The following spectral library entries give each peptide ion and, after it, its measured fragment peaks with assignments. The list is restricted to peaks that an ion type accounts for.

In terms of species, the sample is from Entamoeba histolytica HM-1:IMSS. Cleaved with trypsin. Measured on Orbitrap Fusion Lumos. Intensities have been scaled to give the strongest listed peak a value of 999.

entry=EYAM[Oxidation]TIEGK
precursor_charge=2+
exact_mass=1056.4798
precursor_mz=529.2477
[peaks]
> (129.102,485) (y1-H2O)
> (130.086,142) (y1-NH3)
> (136.076,652) (immonium Y)
> (147.113,294) (y1)
> (186.123,116) (y2-H2O)
> (204.134,851) (y2)
> (219.080,117) (int. AM[Oxidation])
> (265.118,999) (a2)
> (275.103,189) (b2-H2O)
> (293.114,114) (b2)
> (315.166,433) (y3-H2O)
> (333.177,504) (y3)
> (346.140,369) (b3-H2O)
> (351.196,112) (y7-CH4SO²⁺)
> (383.194,101) (y7²⁺)
> (446.261,299) (y4)
> (547.308,717) (y5)
> (630.346,256) (y6-CH4SO)
> (694.343,318) (y6)
> (701.381,457) (y7-CH4SO)
> (765.381,562) (y7)
Est. probability: 99%

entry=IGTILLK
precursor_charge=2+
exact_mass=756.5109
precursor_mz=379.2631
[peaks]
> (84.081,88) (immonium K-NH3)
> (86.096,999) (immonium L/I)
> (129.102,108) (y1-H2O)
> (130.086,42) (y1-NH3)
> (143.118,37) (a2)
> (147.113,116) (y1)
> (171.113,44) (b2)
> (215.139,25) (int. TI)
> (227.175,20) (int. IL)
> (244.166,381) (a3)
> (254.150,70) (b3-H2O)
> (260.197,68) (y2)
> (272.160,64) (b3)
> (328.222,20) (int. TIL)
> (357.248,21) (a4)
> (367.234,27) (b4-H2O)
> (373.280,52) (y3)
> (385.245,79) (b4)
> (480.316,20) (b5-H2O)
> (587.411,43) (y5)
> (626.422,67) (y6-H2O)
> (644.433,268) (y6)
Est. probability: 99%

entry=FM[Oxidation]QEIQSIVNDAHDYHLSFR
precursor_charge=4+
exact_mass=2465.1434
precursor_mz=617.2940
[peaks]
> (173.128,308) (int. SI-CO)
> (175.119,318) (y1)
> (201.124,165) (int. SI)
> (214.155,232) (int. IQ-CO)
> (242.150,145) (int. IQ)
> (258.109,176) (int. QE)
> (295.111,230) (b2)
> (329.146,140) (int. VND)
> (409.220,215) (y3)
> (423.169,186) (b3)
> (522.304,294) (y4)
> (537.760,335) (y8²⁺)
> (552.212,546) (b4)
> (573.278,387) (y9²⁺)
> (630.790,230) (y10²⁺)
> (659.361,243) (y5)
> (665.294,322) (b5)
> (687.812,693) (y11²⁺)
> (737.347,999) (y12²⁺)
> (793.886,162) (y13²⁺)
> (822.424,364) (y6)
> (837.405,374) (y14²⁺)
> (862.376,142) (b7-H2O)
> (937.451,516) (y7)
> (1074.510,300) (y8)
Est. probability: 99%

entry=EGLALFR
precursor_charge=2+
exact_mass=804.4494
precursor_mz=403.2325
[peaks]
> (86.096,999) (immonium L/I)
> (102.055,115) (a1)
> (120.081,95) (immonium F)
> (157.133,86) (int. LA-CO)
> (158.092,33) (y1-NH3)
> (159.076,27) (a2)
> (169.061,123) (b2-H2O)
> (175.119,303) (y1)
> (185.128,64) (int. LA)
> (187.071,118) (b2)
> (282.145,204) (b3-H2O)
> (300.155,26) (b3)
> (305.160,94) (y2-NH3)
> (322.187,480) (y2)
> (353.182,97) (b4-H2O)
> (418.245,25) (y3-NH3)
> (435.271,591) (y3)
> (489.281,20) (y4-NH3)
> (506.308,750) (y4)
> (619.392,117) (y5)
> (676.412,100) (y6)
Est. probability: 99%

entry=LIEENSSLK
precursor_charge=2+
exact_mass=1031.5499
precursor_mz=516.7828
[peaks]
> (129.102,170) (y1-H2O)
> (130.086,63) (y1-NH3)
> (147.113,141) (y1)
> (199.181,959) (a2)
> (202.083,34) (int. NS)
> (215.139,54) (int. IE-CO)
> (227.176,167) (b2)
> (243.134,41) (int. IE)
> (260.198,48) (y2)
> (347.228,83) (y3)
> (434.263,61) (y4)
> (548.305,104) (y5)
> (659.336,23) (y6-H2O)
> (677.346,173) (y6)
> (788.376,179) (y7-H2O)
> (806.387,999) (y7)
> (919.474,179) (y8)
Est. probability: 99%